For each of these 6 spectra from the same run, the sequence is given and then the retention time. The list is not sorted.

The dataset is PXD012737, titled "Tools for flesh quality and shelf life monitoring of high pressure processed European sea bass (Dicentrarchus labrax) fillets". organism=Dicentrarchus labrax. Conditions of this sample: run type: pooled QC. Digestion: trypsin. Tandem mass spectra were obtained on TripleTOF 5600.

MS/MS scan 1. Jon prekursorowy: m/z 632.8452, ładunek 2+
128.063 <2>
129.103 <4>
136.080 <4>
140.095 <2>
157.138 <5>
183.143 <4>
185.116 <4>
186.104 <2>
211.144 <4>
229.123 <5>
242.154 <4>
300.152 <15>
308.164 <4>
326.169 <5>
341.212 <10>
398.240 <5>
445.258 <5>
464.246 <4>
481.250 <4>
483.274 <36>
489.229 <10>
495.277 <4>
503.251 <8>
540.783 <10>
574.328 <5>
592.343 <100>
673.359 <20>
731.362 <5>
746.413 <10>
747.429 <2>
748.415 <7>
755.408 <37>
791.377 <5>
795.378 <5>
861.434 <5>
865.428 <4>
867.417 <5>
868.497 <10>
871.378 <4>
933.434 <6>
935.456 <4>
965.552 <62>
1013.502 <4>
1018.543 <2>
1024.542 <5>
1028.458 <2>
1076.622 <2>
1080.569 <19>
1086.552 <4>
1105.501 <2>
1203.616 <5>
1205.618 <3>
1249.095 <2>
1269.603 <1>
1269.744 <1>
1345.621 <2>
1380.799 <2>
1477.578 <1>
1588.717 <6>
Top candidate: ALDPLYPPGPPK
Confidence: 90%
Identified fragments: 592.343 = y6, 965.552 = y9, 755.408 = y7, 483.274 = y9²⁺, 673.359 = b6, 1080.569 = y10, 300.152 = b3, 540.783 = y10²⁺, 341.212 = y3, 868.497 = y8, 326.169 = internal LDP, 398.240 = y4, 129.103 = y1-H2O, 211.144 = internal PL
Eluted at 24.2 min

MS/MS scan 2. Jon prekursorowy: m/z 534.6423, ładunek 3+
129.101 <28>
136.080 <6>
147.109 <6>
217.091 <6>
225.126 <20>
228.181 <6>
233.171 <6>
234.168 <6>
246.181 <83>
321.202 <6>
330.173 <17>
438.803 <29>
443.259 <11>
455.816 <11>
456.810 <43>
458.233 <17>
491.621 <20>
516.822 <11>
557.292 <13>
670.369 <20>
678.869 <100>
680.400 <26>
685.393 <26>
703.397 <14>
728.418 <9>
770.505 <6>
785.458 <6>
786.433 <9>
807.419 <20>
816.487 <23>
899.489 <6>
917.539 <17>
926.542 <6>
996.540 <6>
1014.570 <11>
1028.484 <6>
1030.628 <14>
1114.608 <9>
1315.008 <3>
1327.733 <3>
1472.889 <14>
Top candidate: [+42.0106]-SLSNKLTLDKVDVK
Confidence: 99%
Identified fragments: 678.869 = b12²⁺, 246.181 = y2, 680.400 = y12²⁺, 685.393 = b6, 816.487 = y7, 225.126 = b2-H2O, 670.369 = b12-NH3²⁺, 917.539 = y8, 330.173 = b3, 703.397 = y6, 1030.628 = y9, 1472.889 = y13, 443.259 = y4-NH3, 1014.570 = b9, 786.433 = b7, 728.418 = b13²⁺, 996.540 = b9-H2O
Eluted at 23.2 min

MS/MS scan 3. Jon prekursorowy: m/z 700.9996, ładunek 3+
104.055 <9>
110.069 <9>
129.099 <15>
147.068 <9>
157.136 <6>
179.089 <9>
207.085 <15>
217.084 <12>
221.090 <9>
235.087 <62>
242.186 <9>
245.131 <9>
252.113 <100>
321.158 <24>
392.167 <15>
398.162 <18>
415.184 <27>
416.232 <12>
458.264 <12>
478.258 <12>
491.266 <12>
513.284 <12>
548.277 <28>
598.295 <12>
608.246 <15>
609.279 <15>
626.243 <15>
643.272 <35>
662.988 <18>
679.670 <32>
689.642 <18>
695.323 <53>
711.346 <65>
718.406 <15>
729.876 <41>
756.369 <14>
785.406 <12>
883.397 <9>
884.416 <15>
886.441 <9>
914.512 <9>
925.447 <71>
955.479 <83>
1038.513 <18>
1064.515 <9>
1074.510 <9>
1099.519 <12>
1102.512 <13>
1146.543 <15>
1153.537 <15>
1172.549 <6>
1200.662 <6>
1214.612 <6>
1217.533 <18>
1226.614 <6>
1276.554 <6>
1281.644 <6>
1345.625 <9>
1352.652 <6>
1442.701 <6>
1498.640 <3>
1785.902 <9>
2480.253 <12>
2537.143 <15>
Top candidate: NHYLDLKDM[+15.9949]PFYGGLC[+71.0371]K
Confidence: 99%
Identified fragments: 252.113 = b2, 955.479 = y8, 925.447 = y15²⁺, 711.346 = y6, 235.087 = b2-NH3, 695.323 = precursor-NH3³⁺, 643.272 = b5, 679.670 = precursor-CH4SO³⁺, 548.277 = y5, 321.158 = y2, 662.988 = y16³⁺, 1038.513 = y9-CH4SO, 1217.533 = y10, 392.167 = internal M[+15.9949]PF, 609.279 = y10²⁺, 1146.543 = b9, 1153.537 = y10-CH4SO, 756.369 = b6, 1102.512 = y9, 416.232 = y3-H2O, 491.266 = y4, 104.055 = imm(M), 110.069 = imm(H), 221.090 = internal YG, 242.186 = internal LK, 245.131 = internal PF, 1345.625 = y11
Eluted at 24.9 min

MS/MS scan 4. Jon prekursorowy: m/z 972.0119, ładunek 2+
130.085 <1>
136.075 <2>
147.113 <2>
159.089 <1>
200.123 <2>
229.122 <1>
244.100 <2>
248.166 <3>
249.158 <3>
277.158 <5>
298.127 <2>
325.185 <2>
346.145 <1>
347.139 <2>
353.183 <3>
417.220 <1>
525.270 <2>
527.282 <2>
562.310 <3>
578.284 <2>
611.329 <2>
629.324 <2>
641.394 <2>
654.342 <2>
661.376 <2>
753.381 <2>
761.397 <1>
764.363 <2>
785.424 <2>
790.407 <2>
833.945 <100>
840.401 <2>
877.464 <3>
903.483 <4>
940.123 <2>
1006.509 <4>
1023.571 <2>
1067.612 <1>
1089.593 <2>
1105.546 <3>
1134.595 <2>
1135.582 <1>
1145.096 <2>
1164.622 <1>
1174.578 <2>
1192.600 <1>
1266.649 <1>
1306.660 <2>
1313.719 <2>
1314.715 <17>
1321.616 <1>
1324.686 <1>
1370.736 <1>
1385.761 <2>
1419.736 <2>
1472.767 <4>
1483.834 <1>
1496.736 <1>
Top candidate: LYPPSAPQWLEVSNITK
Confidence: 99%
Identified fragments: 833.945 = y15²⁺, 1314.715 = y11, 277.158 = b2, 1472.767 = y13, 249.158 = a2, 353.183 = internal PPSA, 562.310 = y5, 1385.761 = y12, 136.075 = imm(Y), 629.324 = b6, 785.424 = y14²⁺, 1089.593 = y9, 147.113 = y1, 611.329 = b6-H2O, 661.376 = y6, 1135.582 = b10-H2O, 130.085 = y1-NH3, 159.089 = imm(W)
Eluted at 36.8 min

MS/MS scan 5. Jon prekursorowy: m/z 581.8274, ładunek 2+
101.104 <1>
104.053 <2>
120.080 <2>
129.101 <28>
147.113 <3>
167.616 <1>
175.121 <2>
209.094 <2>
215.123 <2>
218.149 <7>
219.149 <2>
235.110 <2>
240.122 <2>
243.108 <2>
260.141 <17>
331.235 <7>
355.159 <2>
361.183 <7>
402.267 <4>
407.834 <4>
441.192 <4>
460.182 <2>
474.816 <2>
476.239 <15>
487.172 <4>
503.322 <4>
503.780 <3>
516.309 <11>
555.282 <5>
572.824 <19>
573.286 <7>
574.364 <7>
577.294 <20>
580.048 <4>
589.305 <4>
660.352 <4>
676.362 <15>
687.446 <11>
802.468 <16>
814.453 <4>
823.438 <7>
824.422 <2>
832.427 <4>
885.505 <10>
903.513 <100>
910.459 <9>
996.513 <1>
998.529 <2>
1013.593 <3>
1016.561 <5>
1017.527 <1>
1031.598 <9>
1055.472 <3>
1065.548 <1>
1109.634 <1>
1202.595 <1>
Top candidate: MKTDLATALAK
Confidence: 99%
Identified fragments: 903.513 = y9, 129.101 = y1-H2O, 572.824 = precursor-H2O²⁺, 260.141 = b2, 802.468 = y8, 516.309 = y10²⁺, 687.446 = y7, 885.505 = y9-H2O, 1031.598 = y10, 361.183 = b3, 218.149 = y2, 331.235 = y3, 574.364 = y6, 1016.561 = b10, 660.352 = b6, 402.267 = y4, 503.322 = y5, 589.305 = b5, 832.427 = b8, 147.113 = y1, 1013.593 = y10-H2O, 104.053 = imm(M), 998.529 = b10-H2O
Eluted at 16.7 min

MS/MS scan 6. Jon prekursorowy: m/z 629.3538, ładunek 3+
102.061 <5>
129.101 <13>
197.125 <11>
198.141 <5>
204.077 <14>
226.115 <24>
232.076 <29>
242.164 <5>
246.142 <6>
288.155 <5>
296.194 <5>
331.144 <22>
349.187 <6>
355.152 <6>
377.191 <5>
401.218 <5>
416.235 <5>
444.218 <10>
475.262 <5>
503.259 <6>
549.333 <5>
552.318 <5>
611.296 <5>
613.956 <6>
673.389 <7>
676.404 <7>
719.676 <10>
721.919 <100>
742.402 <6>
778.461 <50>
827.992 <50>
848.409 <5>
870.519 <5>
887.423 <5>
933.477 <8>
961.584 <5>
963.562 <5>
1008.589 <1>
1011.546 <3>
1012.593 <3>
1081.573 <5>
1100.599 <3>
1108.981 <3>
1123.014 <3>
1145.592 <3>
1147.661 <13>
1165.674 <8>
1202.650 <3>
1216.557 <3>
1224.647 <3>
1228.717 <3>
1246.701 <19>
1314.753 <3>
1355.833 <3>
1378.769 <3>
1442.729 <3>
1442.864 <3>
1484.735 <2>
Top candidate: GC[+71.0371]VIPVVDDKLTLLAMK
Confidence: 99%
Identified fragments: 721.919 = y13²⁺, 827.992 = y15²⁺, 778.461 = y14²⁺, 232.076 = b2, 331.144 = b3, 1246.701 = y11, 204.077 = a2, 129.101 = y1-H2O, 673.389 = y12²⁺, 676.404 = y6, 349.187 = y3, 296.194 = internal PVV, 1228.717 = y11-H2O
Eluted at 38.4 min